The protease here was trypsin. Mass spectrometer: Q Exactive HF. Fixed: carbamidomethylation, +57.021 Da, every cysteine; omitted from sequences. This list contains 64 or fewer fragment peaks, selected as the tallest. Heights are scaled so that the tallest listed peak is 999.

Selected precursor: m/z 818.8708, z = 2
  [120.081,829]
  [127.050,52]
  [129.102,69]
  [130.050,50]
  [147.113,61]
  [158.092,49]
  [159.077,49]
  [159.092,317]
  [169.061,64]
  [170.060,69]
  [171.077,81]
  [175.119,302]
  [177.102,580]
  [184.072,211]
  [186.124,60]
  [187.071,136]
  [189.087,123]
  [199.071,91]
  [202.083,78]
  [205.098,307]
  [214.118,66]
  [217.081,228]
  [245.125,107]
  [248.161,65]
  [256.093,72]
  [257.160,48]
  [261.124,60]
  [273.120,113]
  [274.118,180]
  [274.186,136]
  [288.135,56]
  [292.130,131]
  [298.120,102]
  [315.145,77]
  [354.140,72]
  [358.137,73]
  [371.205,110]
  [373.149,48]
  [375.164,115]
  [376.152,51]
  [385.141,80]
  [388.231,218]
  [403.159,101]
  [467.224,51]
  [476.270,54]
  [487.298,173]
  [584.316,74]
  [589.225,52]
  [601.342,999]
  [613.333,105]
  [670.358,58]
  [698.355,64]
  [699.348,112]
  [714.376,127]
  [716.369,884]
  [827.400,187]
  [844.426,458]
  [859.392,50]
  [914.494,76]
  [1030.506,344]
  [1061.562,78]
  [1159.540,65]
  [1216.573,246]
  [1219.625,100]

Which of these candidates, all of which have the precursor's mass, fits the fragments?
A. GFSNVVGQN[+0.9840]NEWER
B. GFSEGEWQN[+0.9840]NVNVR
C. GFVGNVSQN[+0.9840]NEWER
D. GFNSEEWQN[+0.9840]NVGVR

The answer is B. b and y ion matches: 3 for A, 12 for B, 2 for C and 3 for D.

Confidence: strong
Fragment ions: imm F at 120.08; y1-17 at 158.09; EG-28 internal at 159.08; imm W at 159.09; EG-18 internal at 169.06; y1 at 175.12; a2 at 177.10; NV-28 internal at 186.12; EG internal at 187.07; SE-28 internal at 189.09; SE-18 internal at 199.07; b2 at 205.10; NV internal at 214.12; SE internal at 217.08; y2-17 at 257.16; b3-18 at 274.12; y2 at 274.19; b3 at 292.13; WQ internal at 315.15; QN[+0.9840]N internal at 358.14; y3-17 at 371.21; GEW internal at 373.15; y3 at 388.23; b4-18 at 403.16; y4 at 487.30; y5-17 at 584.32; b6-18 at 589.23; y5 at 601.34; y6-17 at 699.35; y6 at 716.37; y7-17 at 827.40; y7 at 844.43; y8 at 1030.51; y9 at 1159.54; y10 at 1216.57